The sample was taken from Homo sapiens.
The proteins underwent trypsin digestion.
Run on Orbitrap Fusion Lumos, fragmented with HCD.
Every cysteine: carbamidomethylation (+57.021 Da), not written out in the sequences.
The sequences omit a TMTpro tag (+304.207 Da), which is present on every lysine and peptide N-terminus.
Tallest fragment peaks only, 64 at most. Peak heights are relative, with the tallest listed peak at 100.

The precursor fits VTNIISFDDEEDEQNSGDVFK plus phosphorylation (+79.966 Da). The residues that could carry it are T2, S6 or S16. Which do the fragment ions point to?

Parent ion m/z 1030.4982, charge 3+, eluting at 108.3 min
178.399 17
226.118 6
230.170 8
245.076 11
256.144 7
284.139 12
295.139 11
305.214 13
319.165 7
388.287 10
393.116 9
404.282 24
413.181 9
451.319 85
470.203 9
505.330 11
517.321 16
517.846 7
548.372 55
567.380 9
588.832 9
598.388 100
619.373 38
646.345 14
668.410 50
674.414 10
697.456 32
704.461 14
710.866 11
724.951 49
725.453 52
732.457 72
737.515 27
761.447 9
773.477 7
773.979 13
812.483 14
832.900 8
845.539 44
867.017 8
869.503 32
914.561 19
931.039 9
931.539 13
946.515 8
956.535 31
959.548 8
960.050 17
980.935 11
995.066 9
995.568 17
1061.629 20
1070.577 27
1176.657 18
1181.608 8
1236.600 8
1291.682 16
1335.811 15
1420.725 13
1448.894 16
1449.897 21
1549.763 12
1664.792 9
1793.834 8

The site turns out to be S6: VTNIIS[+79.9663]FDDEEDEQNSGDVFK. Agreement with b3 at 619.373, b4 at 732.457 and b5 at 845.539 is found for S6 but not for T2. The ion evidence from y6 at 956.535 and y7 at 1070.577 matches a modified S6 and not a modification on S16.

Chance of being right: 0.90
Ions assigned: 245.076 = internal DE, 305.214 = intact tag, 404.282 = b1, 451.319 = y1, 505.330 = b2, 598.388 = y2, 619.373 = b3, 697.456 = y3, 704.461 = a4, 732.457 = b4, 812.483 = y4, 845.539 = b5, 869.503 = y5, 914.561 = b6-H3PO4, 956.535 = y6, 1061.629 = b7-H3PO4, 1070.577 = y7, 1176.657 = b8-H3PO4, 1181.608 = y8-NH3, 1291.682 = b9-H3PO4, 1420.725 = b10-H3PO4, 1549.763 = b11-H3PO4, 1664.792 = b12-H3PO4, 1793.834 = b13-H3PO4